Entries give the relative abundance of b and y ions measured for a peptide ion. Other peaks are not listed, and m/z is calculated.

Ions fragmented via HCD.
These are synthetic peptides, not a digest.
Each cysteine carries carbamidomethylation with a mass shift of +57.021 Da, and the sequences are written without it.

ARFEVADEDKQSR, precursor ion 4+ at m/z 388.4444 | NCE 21
228.1455	60	b_2
252.6319	60	b_4 2+
259.6559	10	y_4 2+
262.1510	30	y_2
302.1661	20	b_5 2+
316.8176	50	y_8 3+
317.1694	40	y_5 2+
337.6847	10	b_6 2+
349.8404	20	y_9 3+
375.2139	60	b_3
381.6907	90	y_6 2+
390.2096	50	y_3
439.2041	500	y_7 2+
474.7227	999	y_8 2+
493.9111	20	y_12 3+
504.2565	509	b_4
518.3045	40	y_4
524.2569	230	y_9 2+
603.3250	150	b_5
633.3315	50	y_5
674.3621	10	b_6
762.3741	20	y_6
877.4010	10	y_7

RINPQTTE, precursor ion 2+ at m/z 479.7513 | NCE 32
148.0604	410	y_1
241.1477	60	b_4 2+
249.1081	400	y_2
270.1924	70	b_2
305.1770	50	b_5 2+
350.1558	40	y_3
355.7008	60	b_6 2+
384.2354	999	b_3
481.2881	60	b_4
575.2672	80	y_5
609.3467	609	b_5
710.3944	300	b_6
811.4421	150	b_7

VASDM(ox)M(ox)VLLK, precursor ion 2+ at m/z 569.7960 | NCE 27
147.1128	320	y_1
171.1128	799	b_2
258.1448	100	b_3
260.1969	300	y_2
373.1718	40	b_4
373.2809	210	y_3
383.7137	90	y_6 2+
441.2272	130	y_7 2+
472.3493	60	y_4
484.7432	829	y_8 2+
520.2618	460	y_9 2+
619.3848	100	y_5
667.2426	40	b_6
766.4202	180	y_6
879.3951	50	b_8
881.4471	220	y_7
968.4791	999	y_8
992.4791	30	b_9
1039.5162	270	y_9

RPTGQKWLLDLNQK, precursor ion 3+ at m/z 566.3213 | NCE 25
389.2143	125	y_3
427.7352	375	b_7 2+
484.2773	375	b_8 2+
502.2984	375	y_4
540.2889	250	b_5
540.8193	125	b_9 2+
598.3328	125	b_10 2+
617.3253	250	y_5
668.3839	375	b_6
730.4094	999	y_6
843.4935	749	y_7
1029.5728	125	y_8